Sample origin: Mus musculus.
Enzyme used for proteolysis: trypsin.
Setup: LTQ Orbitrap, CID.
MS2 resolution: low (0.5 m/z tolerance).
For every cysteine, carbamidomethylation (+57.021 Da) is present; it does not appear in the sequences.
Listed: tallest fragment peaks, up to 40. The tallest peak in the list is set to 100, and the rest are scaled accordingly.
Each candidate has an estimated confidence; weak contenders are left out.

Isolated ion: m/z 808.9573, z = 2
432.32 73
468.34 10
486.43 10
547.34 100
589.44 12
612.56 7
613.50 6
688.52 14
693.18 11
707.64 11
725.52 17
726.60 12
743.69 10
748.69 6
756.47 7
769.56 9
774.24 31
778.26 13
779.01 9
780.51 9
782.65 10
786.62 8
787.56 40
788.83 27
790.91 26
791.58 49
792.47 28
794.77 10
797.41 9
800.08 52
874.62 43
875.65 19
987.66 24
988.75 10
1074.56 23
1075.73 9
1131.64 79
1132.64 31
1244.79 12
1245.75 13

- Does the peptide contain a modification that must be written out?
  Modifications to report: none.

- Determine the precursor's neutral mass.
  Mass (neutral) 1615.900 Da, computed as (m/z − 1.00728) × 2.

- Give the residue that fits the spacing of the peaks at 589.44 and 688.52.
  The observed gap, 99.08, agrees with the residue mass of valine (V), 99.07.

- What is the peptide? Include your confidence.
  * LTGTLGSLSVVEAIEK: high

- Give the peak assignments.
  1131.64 = y11, 800.08 = p-H2O^2+, 874.62 = y8, 787.56 = y7, 1132.64 = y11 isotope, 987.66 = y9, 1074.56 = y10, 875.65 = y8 isotope, 725.52 = b8-H2O, 688.52 = y6, 589.44 = y5, 1244.79 = y12, 468.34 = b5-H2O, 743.69 = y15-H2O^2+ or b8, 486.43 = b5, 988.75 = y9 isotope, 1075.73 = y10 isotope, 769.56 = y7-H2O, 612.56 = b7-H2O